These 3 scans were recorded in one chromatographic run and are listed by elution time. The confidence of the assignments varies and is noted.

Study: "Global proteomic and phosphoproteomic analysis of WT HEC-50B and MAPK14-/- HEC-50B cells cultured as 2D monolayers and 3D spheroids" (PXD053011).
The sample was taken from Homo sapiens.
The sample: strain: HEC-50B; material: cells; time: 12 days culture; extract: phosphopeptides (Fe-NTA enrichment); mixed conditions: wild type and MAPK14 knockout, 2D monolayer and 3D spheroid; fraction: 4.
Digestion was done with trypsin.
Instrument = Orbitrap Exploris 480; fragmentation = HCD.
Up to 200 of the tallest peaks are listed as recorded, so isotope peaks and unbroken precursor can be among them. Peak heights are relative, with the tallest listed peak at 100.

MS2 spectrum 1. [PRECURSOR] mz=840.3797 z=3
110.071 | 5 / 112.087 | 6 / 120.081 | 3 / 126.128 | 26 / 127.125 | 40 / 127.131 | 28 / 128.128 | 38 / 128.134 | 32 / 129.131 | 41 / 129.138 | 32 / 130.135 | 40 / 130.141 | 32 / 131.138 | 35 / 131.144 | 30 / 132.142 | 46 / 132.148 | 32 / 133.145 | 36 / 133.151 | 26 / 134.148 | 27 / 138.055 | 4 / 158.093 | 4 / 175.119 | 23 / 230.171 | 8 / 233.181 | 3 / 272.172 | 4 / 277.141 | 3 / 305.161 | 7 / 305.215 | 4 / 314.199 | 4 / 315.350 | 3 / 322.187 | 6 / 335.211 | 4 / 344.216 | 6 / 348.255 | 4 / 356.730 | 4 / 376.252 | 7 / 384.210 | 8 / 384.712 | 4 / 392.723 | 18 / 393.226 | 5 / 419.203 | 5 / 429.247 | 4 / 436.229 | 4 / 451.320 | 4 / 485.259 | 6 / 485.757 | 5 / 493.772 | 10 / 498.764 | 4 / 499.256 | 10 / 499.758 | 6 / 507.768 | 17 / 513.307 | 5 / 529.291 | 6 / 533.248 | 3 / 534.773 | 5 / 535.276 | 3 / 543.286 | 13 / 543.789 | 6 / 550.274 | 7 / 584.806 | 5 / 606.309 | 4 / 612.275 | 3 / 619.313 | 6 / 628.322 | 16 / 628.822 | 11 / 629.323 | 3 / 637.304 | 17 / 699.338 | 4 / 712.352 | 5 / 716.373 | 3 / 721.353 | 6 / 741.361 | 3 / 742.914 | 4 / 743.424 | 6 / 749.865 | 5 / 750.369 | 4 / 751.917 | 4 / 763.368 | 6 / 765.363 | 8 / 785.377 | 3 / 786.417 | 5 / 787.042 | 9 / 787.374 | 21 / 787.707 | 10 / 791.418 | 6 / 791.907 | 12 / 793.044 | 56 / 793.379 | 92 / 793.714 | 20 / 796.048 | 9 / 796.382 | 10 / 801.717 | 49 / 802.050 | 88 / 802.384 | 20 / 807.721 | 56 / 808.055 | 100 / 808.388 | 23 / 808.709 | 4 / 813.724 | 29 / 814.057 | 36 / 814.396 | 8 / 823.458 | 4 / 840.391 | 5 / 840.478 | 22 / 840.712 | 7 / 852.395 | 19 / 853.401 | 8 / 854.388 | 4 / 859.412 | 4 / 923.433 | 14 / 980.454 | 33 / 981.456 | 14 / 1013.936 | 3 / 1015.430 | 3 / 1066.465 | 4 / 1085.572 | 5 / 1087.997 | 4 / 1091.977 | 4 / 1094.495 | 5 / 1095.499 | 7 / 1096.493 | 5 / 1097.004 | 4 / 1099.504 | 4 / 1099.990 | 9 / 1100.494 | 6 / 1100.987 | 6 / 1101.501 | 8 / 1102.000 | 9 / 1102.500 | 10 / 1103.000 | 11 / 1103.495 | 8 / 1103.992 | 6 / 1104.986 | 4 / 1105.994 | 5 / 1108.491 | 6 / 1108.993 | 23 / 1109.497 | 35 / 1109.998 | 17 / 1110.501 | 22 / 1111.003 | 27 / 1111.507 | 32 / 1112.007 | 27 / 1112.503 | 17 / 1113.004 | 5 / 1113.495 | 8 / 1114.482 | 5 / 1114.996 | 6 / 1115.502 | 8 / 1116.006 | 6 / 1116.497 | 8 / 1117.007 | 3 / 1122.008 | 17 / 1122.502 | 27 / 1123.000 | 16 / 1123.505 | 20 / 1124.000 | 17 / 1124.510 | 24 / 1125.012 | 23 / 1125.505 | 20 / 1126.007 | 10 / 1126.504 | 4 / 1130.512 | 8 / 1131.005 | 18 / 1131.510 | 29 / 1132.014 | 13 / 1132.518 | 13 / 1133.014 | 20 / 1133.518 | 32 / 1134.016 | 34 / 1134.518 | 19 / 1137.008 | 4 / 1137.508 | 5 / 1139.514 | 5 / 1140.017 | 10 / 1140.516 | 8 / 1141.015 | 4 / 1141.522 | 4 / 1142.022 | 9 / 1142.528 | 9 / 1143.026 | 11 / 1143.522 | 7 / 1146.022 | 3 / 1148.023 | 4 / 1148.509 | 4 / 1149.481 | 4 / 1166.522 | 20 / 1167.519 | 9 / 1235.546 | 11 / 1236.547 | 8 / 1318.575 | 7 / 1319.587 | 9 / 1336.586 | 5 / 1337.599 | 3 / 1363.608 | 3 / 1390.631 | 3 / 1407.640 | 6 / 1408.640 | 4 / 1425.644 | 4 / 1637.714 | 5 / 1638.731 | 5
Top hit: [+304.2071]-AHRDTEATS[+79.9663]GEGASQSNNFR, probability 0.65; or [+304.2071]-AHRDTEAT[+79.9663]SGEGASQSNNFR, probability 0.35
Protein match: Zinc finger protein 618 (ZNF618, Q5T7W0)
Labelled peaks, taking the likeliest candidate:
110.071 → imm H
112.087 → imm R-NH3
120.081 → imm F
126.128 → reporter
127.125 → reporter
127.131 → reporter
128.128 → reporter
128.134 → reporter
129.131 → reporter
129.138 → reporter
130.135 → reporter
130.141 → reporter
131.138 → reporter
131.144 → reporter
132.142 → reporter
132.148 → reporter
133.145 → reporter
133.151 → reporter
134.148 → reporter
158.093 → y1-NH3
175.119 → y1
305.161 → y2-NH3
305.215 → intact tag
322.187 → y2
335.211 → b3++
348.255 → a1
376.252 → b1
384.210 → b4-NH3++
384.712 → b4-NH3++ iso1
392.723 → b4++
393.226 → b4++ iso1
419.203 → y3-NH3
436.229 → y3
498.764 → b6-H2O++
499.256 → b6-NH3++
499.758 → b6-NH3++ iso1
507.768 → b6++
513.307 → b2
533.248 → y4-NH3
534.773 → b7-NH3++
535.276 → b7-NH3++ iso1
543.286 → b7++
543.789 → b7++ iso1
550.274 → y4
584.806 → b8-H2O++
628.322 → b9-H3PO4++
628.822 → b9-H3PO4++ iso1
629.323 → b9-H3PO4++ iso2
637.304 → y5
721.353 → b11-H3PO4++
749.865 → b12-H3PO4++
750.369 → b12-H3PO4++ iso1
765.363 → y6
785.377 → b13-H3PO4++
807.721 → precursor-H3PO4+++
808.055 → precursor-H3PO4+++ iso1
808.388 → precursor-H3PO4+++ iso2
852.395 → y7
853.401 → y7 iso1
923.433 → y8
980.454 → y9
981.456 → y9 iso1
1085.572 → b7
1109.497 → y10
1110.501 → y10 iso1
1148.509 → y11-H2O
1166.522 → y11
1167.519 → y11 iso1
1235.546 → y12-H3PO4
1236.547 → y12-H3PO4 iso1
1336.586 → b9-NH3
1337.599 → b9-NH3 iso1
1637.714 → y16-H3PO4
1638.731 → y16-H3PO4 iso1

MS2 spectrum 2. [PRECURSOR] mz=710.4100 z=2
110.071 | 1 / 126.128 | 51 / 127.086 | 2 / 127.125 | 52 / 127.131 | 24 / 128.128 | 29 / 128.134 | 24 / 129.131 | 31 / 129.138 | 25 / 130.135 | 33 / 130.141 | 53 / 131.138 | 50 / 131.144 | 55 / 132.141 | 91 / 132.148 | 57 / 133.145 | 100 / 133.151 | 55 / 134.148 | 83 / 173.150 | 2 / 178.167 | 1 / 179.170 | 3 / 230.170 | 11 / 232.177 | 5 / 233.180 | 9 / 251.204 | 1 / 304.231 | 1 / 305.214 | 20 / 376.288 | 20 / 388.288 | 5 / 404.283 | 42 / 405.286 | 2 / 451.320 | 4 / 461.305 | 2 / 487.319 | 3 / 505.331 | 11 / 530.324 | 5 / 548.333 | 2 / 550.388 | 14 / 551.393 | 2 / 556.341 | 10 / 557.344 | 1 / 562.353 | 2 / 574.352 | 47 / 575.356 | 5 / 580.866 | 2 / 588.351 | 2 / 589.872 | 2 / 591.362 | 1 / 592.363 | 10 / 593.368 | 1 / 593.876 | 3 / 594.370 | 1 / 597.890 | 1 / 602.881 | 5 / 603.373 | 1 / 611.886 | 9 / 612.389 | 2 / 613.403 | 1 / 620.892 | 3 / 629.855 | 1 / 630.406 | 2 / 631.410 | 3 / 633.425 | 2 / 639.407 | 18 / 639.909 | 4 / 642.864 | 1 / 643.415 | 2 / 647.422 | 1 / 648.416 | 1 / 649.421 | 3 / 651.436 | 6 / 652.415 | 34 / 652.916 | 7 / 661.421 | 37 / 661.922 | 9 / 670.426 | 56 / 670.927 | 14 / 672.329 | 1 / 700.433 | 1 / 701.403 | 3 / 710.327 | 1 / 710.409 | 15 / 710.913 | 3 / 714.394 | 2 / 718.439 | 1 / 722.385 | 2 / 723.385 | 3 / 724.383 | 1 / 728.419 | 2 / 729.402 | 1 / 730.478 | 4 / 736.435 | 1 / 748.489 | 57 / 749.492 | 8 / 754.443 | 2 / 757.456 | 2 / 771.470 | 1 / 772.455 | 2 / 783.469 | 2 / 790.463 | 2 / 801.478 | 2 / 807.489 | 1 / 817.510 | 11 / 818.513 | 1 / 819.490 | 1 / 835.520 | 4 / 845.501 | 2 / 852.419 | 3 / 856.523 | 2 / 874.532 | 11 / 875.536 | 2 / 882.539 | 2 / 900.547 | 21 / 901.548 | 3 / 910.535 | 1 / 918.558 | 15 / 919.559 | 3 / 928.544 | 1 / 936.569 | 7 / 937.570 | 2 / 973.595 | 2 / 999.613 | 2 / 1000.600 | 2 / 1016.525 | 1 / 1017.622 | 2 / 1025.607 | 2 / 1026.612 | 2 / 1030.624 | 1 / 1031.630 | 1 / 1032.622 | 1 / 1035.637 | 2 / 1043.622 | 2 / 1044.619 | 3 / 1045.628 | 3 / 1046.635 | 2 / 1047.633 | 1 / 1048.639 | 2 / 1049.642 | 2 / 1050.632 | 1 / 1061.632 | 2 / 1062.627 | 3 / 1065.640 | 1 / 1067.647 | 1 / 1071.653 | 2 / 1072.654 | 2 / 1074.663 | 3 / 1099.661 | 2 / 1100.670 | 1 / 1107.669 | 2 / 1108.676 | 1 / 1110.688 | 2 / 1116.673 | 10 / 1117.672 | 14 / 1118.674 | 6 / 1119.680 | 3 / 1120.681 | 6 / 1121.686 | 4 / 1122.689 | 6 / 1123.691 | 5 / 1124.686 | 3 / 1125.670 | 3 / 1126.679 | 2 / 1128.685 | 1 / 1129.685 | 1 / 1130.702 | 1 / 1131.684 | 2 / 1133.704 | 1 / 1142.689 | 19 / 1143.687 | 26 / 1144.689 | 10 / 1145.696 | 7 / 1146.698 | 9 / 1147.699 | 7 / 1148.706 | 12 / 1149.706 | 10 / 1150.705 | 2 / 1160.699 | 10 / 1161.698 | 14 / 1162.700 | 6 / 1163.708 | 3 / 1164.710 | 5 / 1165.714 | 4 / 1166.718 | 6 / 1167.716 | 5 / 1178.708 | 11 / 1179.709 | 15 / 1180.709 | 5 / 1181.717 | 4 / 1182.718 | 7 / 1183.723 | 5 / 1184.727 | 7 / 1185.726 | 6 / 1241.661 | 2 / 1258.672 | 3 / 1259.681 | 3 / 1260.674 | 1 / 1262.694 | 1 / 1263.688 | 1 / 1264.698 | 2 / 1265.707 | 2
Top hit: [+304.2071]-VTS[+79.9663]PTK[+304.2071]V, probability 0.98
PTMs: a TMTpro tag on the N-terminus, phosphorylation on S3 and a TMTpro tag on K6; Molecular formula: C48[13C]14H109N10[15N]4O20P; Matched intensity: 63%; Protein match: Caldesmon (CALD1, Q05682)
Labelled peaks:
126.128 → reporter
127.125 → reporter
127.131 → reporter
128.128 → reporter
128.134 → reporter
129.131 → reporter
129.138 → reporter
130.135 → reporter
130.141 → reporter
131.138 → reporter
131.144 → reporter
132.141 → reporter
132.148 → reporter
133.145 → reporter
133.151 → reporter
134.148 → reporter
305.214 → intact tag
376.288 → a1
404.283 → b1
405.286 → b1 iso1
487.319 → b2-H2O
505.331 → b2
550.388 → y2
551.393 → y2 iso1
574.352 → b3-H3PO4
575.356 → b3-H3PO4 iso1
602.881 → b6-H3PO4++
613.403 → PTK[+304.2071]-H2O internal
631.410 → PTK[+304.2071] internal
633.425 → y3-H2O
642.864 → b6-H2O++
651.436 → y3
661.421 → precursor-H3PO4++
661.922 → precursor-H3PO4++ iso1
672.329 → b3
701.403 → precursor-H2O++
710.409 → precursor++
710.913 → precursor++ iso1
730.478 → y4-H2O
748.489 → y4
749.492 → y4 iso1
772.455 → b5-H3PO4
817.510 → y5-H3PO4
818.513 → y5-H3PO4 iso1
852.419 → b5-H2O
918.558 → y6-H3PO4
919.559 → y6-H3PO4 iso1

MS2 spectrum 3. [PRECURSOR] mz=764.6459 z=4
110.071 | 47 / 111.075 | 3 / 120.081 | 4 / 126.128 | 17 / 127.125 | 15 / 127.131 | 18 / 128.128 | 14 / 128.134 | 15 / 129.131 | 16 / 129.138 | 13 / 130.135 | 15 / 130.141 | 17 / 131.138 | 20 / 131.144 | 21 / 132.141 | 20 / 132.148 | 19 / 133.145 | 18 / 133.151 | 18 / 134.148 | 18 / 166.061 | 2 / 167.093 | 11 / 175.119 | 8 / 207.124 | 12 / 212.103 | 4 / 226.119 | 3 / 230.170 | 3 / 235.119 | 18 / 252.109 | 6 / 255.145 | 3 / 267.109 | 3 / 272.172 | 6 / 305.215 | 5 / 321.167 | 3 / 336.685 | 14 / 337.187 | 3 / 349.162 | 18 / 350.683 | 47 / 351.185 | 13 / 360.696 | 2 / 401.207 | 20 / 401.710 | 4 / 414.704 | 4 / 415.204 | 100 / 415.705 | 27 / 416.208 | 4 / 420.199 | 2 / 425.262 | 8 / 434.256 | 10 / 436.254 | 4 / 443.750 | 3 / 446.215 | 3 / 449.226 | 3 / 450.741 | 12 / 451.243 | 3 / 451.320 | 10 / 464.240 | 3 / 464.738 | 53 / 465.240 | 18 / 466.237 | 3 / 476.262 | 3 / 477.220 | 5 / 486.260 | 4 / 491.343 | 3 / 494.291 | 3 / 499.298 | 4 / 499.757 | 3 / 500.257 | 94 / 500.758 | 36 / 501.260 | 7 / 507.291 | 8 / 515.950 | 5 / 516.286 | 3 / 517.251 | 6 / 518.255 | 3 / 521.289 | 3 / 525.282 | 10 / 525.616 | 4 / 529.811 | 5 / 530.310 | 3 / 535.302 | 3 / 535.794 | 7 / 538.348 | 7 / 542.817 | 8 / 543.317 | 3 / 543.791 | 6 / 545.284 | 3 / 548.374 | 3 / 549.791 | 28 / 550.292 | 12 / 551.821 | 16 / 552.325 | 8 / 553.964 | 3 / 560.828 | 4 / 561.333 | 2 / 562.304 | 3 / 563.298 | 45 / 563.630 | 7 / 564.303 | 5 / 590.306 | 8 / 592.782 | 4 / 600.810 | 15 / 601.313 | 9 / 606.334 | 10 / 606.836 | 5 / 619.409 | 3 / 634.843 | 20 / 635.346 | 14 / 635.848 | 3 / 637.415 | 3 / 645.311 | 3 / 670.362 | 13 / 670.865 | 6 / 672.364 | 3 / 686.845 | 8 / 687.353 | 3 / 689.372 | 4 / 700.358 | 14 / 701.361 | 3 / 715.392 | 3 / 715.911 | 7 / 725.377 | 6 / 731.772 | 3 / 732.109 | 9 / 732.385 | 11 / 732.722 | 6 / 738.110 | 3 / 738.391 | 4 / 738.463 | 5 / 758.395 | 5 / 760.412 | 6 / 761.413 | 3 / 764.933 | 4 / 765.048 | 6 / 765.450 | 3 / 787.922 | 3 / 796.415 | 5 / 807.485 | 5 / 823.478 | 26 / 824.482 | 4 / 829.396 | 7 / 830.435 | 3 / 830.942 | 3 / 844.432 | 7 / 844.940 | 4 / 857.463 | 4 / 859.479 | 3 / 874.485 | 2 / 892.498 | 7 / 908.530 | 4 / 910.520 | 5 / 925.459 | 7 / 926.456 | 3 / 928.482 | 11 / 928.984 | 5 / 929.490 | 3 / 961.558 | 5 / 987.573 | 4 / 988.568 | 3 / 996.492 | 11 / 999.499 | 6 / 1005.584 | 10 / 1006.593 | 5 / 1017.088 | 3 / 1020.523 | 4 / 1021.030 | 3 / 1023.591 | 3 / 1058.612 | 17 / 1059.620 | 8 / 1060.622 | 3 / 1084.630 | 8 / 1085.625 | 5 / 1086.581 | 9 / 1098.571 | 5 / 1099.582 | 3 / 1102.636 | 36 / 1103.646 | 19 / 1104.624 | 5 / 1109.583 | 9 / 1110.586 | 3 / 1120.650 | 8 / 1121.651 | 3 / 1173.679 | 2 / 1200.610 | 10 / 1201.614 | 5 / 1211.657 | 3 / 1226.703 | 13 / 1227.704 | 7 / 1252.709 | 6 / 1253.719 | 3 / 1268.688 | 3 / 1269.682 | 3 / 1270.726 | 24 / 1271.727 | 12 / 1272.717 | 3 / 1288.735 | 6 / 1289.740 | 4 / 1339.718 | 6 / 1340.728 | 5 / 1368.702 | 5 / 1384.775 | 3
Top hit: [+304.2071]-EEHEVAVLGAPHNPAPPTS[+79.9663]TVIHIR, probability 0.85; or [+304.2071]-EEHEVAVLGAPHNPAPPT[+79.9663]STVIHIR, probability 0.10
PTMs: a TMTpro tag on the N-terminus and phosphorylation on S19; Molecular formula: C126[13C]7H213N36[15N]2O42P; Matched intensity: 69%; Protein match: Interferon-induced transmembrane protein 3 (IFITM3, Q01628)
Labelled peaks, taking the likeliest candidate:
110.071 → imm H
111.075 → imm H iso1
126.128 → reporter
127.125 → reporter
127.131 → reporter
128.128 → reporter
128.134 → reporter
129.131 → reporter
129.138 → reporter
130.135 → reporter
130.141 → reporter
131.138 → reporter
131.144 → reporter
132.141 → reporter
132.148 → reporter
133.145 → reporter
133.151 → reporter
134.148 → reporter
175.119 → y1
207.124 → PH-CO internal
212.103 → NP internal
226.119 → GAP internal
235.119 → PH internal
252.109 → HN internal
267.109 → EH internal
305.215 → intact tag
349.162 → PHN internal
350.683 → b3++
351.185 → b3++ iso1
415.204 → b4++
415.705 → b4++ iso1
416.208 → b4++ iso2
420.199 → APHN internal
425.262 → y3
434.256 → b1
446.215 → PHNP internal
464.738 → b5++
465.240 → b5++ iso1
500.257 → b6++
500.758 → b6++ iso1
501.260 → b6++ iso2
517.251 → PHNPA internal
518.255 → PHNPA internal iso1
525.282 → b12+++
525.616 → b12+++ iso1
535.302 → a2
538.348 → y4
545.284 → b2-H2O
549.791 → b7++
550.292 → b7++ iso1
551.821 → y10-H3PO4++
552.325 → y10-H3PO4++ iso1
563.298 → b2
564.303 → b2 iso1
600.810 → y10++
601.313 → y10++ iso1
606.334 → b8++
606.836 → b8++ iso1
634.843 → b9++
635.346 → b9++ iso1
635.848 → b9++ iso2
637.415 → y5
670.362 → b10++
670.865 → b10++ iso1
672.364 → a3
700.358 → b3
701.361 → b3 iso1
738.463 → y6
807.485 → y7-H3PO4
829.396 → b4
844.432 → b13++
844.940 → b13++ iso1
908.530 → y8-H3PO4
999.499 → b6
1005.584 → y9-H3PO4
1006.593 → y9-H3PO4 iso1
1020.523 → y19-NH3++
1021.030 → y19-NH3++ iso1
1098.571 → b7
1099.582 → b7 iso1
1102.636 → y10-H3PO4
1103.646 → y10-H3PO4 iso1
1173.679 → y11-H3PO4
1200.610 → y10
1201.614 → y10 iso1
1211.657 → b8
1268.688 → b9
1269.682 → b9 iso1
1270.726 → y12-H3PO4
1271.727 → y12-H3PO4 iso1
1339.718 → b10
1340.728 → b10 iso1
1368.702 → y12
1384.775 → y13-H3PO4